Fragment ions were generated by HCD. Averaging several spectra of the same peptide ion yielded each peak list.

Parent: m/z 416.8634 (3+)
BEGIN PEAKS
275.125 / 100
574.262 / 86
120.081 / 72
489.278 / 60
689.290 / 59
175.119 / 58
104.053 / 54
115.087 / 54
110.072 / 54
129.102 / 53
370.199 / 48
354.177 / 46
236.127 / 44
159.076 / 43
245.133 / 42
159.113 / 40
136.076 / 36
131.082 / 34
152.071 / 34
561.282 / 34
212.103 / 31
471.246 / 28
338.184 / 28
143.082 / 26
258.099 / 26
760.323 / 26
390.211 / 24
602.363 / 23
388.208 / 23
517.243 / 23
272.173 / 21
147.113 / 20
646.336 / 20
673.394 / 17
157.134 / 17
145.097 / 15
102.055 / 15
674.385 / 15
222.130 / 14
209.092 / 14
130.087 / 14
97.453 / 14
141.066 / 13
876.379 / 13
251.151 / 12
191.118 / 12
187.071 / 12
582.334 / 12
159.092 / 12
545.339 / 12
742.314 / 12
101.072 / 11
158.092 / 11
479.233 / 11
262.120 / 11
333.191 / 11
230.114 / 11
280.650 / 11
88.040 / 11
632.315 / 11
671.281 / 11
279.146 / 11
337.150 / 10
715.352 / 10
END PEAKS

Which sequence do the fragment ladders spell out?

The neutral mass of the precursor (m/z 416.8634, 3+) is 1247.568 Da.

y series, C-terminal residue first, counted from water plus a proton (19.018):
y1 175.119: +156.101 = R
y2 354.177: +179.058 = Y(+15.99)
y3 517.243: +163.066 = Y
y4 574.262: +57.019 = G
y5 689.290: +115.028 = D
y6 760.323: +71.033 = A
Beyond the last y ion, up to the whole peptide (MH+): 488.25 = a gap, left open

We read the b series from the N-terminus, starting from a proton (1.007):
b2 275.125: +274.118 = possibly H + H
b3 388.208: +113.083 = L/I

Joining the ladders at b 388.208 and y 760.323: 101.05 = T

The steps fix {274.118}LTADGYY[+15.9949]R, where a mass stands for residues that they leave open. L = Leu or Ile.

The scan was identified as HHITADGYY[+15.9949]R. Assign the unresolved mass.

HH weighs 274.118, for the gap of 274.118.
The whole peptide comes to 1247.568 Da, against 1247.568 measured.

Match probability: 0.99
Peak assignments: imm(D) = 88.040; imm(H) = 110.072; imm(Y) = 136.076; y1-NH3+ = 158.092; AD-CO internal = 159.076; y1+ = 175.119; AD internal = 187.071; b4-H2O++ = 236.127; b4++ = 245.133; HI internal = 251.151; b2+ = 275.125; b5++ = 280.650; y2-NH3+ = 337.150; y2+ = 354.177; b3-H2O+ = 370.199; b3+ = 388.208; b4-H2O+ = 471.246; y3+ = 517.243; y4+ = 574.262; y5-H2O+ = 671.281; y5+ = 689.290; y6-H2O+ = 742.314; y6+ = 760.323